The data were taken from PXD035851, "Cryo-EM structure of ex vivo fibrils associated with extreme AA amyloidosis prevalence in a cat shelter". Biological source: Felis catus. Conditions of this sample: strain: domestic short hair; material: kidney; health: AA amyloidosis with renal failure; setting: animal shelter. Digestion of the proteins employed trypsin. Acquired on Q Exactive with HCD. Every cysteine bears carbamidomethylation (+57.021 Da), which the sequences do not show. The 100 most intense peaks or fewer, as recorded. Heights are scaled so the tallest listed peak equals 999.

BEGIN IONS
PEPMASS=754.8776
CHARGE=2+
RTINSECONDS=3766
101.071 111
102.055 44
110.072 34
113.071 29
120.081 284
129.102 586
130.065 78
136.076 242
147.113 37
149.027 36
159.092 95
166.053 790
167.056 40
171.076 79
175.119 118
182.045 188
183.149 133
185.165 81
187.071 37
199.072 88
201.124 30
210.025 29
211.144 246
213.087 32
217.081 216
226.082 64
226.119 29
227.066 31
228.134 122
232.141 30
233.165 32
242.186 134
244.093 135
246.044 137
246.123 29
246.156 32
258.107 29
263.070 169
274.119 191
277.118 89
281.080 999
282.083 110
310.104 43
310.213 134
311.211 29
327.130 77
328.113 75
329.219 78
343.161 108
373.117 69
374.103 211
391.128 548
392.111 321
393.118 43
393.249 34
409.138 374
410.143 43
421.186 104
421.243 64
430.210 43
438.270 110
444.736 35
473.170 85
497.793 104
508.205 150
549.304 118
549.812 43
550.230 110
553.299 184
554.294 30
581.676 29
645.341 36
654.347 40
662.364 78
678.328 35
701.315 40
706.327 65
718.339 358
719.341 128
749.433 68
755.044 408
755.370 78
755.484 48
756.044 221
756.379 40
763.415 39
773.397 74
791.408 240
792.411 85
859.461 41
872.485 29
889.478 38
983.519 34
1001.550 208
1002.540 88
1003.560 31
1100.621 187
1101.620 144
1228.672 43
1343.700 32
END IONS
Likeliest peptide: LKSWFEPLVQDM[Oxidation] (confidence 0.99)
Modified residues: oxidation on M12 | Formula: C70H105N15O20S | Calculated mass: 1507.7381 Da | Mass error: +1.7 ppm | Share of listed intensity explained: 65% | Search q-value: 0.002
Fragment annotation:
y1: 166.05
y2: 281.08
y3: 409.14
y4: 508.21
y6: 718.34
b2: 242.19
b3: 329.22
b5: 662.36
b6: 791.41
b7^2: 444.74
b8: 1001.55
b9: 1100.62
b10: 1228.67
b11: 1343.70
y2-CH4SO: 217.08
y2-H2O: 263.07
y3-H2O: 391.13
y3-NH3: 392.11
y6-CH4SO: 654.35
y6-NH3: 701.32
b3-H2O: 311.21
b5-NH3: 645.34
b6-H2O: 773.40
a6: 763.42
internal PL-CO: 183.15
internal PL: 211.14
internal VQ: 228.13
internal QD: 244.09
internal SW-CO: 246.12
internal SW: 274.12
internal FE: 277.12
internal PLV: 310.21
internal VQD: 343.16
internal SWF: 421.19
internal PLVQ: 438.27
internal SWFE: 550.23
internal PLVQD: 553.30
immonium Q: 101.07
immonium E: 102.06
immonium F: 120.08
immonium W: 159.09
y1 M+1: 167.06
y2 M+1: 282.08
y3-NH3 M+1: 393.12
y3 M+1: 410.14
y6 M+1: 719.34
b6 M+1: 792.41
b9 M+1: 1101.62